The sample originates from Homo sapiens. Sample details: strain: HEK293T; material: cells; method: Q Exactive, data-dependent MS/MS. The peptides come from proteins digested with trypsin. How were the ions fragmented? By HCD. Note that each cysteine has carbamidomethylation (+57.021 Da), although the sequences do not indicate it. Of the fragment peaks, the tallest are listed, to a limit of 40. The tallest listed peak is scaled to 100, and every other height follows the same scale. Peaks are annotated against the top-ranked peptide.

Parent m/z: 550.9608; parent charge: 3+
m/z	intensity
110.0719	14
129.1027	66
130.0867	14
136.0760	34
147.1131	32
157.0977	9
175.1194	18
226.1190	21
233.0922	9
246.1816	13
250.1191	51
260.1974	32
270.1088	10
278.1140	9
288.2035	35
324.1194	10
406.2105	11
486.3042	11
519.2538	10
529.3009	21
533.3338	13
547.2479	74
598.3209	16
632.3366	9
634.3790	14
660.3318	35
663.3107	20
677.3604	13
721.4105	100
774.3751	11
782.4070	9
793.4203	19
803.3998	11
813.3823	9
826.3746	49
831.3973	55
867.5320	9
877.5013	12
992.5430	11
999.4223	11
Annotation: y1-H2O 129.1027 | y1-NH3 130.0867 | y1 147.1131 | int(GV) 157.0977 | y2 246.1816 | a5 519.2538 | y5 533.3338 | b5 547.2479 | a6 632.3366 | y6 634.3790 | b6 660.3318 | y7 721.4105 | b7 774.3751 | a8 803.3998 | b8-H2O 813.3823 | b8 831.3973 | y9 877.5013
Suggested sequence: RSSSELNGVSTTSVVK
ID confidence: high, 99%
Modifications: none
Molecular formula: C67H119N21O27
Theoretical neutral mass: 1649.8584 Da
Mass error: +1.3 ppm
Backbone bonds with an ion: 9 of 15
From protein: Endophilin-A3 (SH3GL3, Q99963)
Protein positions: 262-277
Species: Homo sapiens
Order taken from the database: R1-E5, T12-V14